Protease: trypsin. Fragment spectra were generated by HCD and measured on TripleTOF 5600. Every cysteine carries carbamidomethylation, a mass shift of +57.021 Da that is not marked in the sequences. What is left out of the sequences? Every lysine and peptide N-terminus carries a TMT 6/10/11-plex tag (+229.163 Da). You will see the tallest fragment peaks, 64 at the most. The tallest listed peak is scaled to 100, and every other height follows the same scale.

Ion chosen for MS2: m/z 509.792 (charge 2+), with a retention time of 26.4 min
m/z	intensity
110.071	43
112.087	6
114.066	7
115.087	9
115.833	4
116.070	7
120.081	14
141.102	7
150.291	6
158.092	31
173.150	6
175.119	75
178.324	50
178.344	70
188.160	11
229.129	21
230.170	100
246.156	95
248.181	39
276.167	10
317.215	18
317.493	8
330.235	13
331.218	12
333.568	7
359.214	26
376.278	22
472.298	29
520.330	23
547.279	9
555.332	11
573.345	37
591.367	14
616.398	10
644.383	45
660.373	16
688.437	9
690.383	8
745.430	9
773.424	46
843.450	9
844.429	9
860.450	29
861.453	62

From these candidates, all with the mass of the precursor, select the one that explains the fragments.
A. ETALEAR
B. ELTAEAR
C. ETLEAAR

The answer is B.

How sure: almost certain
Peaks accounted for:
* 230.170 = tag ion
* 246.156 = y(2)
* 175.119 = y(1)
* 773.424 = b(5)
* 644.383 = b(4)
* 573.345 = b(3)
* 158.092 = y(1)-NH3
* 472.298 = b(2)
* 359.214 = b(1)
* 229.129 = y(2)-NH3
* 660.373 = y(6)
* 331.218 = a(1)
* 555.332 = b(3)-H2O
* 745.430 = a(5)
* 547.279 = y(5)
* 112.087 = immonium R-NH3